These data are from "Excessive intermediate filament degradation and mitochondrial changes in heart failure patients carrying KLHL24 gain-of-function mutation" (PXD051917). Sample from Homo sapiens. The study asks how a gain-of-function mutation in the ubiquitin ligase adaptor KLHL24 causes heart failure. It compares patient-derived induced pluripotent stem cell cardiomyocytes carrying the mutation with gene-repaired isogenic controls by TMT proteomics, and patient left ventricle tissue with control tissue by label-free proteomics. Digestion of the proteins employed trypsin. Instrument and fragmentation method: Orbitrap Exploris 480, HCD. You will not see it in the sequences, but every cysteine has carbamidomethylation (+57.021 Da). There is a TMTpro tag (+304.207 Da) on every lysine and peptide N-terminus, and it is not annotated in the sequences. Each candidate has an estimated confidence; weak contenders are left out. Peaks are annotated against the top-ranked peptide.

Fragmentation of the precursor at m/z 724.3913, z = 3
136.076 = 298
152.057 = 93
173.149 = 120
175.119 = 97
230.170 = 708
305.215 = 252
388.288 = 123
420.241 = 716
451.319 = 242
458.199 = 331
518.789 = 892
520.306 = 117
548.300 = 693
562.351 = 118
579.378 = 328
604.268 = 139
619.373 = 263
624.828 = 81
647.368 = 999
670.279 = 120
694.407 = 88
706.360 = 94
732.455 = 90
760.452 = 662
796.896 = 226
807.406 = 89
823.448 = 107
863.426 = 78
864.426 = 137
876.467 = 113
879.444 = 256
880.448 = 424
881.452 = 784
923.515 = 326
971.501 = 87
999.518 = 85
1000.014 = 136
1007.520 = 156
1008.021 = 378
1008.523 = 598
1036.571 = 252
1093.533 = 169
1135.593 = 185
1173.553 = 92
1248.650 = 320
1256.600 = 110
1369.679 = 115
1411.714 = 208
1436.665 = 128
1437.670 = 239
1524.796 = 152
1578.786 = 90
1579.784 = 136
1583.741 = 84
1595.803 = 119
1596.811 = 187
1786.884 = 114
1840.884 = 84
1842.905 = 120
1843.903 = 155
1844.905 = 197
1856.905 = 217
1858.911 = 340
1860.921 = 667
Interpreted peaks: 451.319 = y1 | 579.378 = y2 | 694.407 = y3 | 823.448 = y4 | 1036.571 = y6 | 518.789 = y6++ | 1248.650 = y8 | 624.828 = y8++ | 1411.714 = y9 | 706.360 = y9++ | 1524.796 = y10 | 876.467 = y12++ | 420.241 = b1 | 548.300 = b2 | 647.368 = b3 | 760.452 = b4 | 923.515 = b5 | 1135.593 = b7 | 796.896 = b11++ | 562.351 = y2-NH3 | 520.306 = a2 | 619.373 = a3 | 732.455 = a4 | 458.199 = internal-DGRE | 670.279 = internal-PDGRED | 136.076 = immonium Y | 305.215 = cleaved tag
Proposed sequence: DQVIYPDGREDQK 0.99
Mods: only the fixed ones; Bonds covered: 10 of 12; Taxon: Homo sapiens; Neutral mass: 2170.152 Da; Order not fixed by the main ion series: P6-D7, G8-R9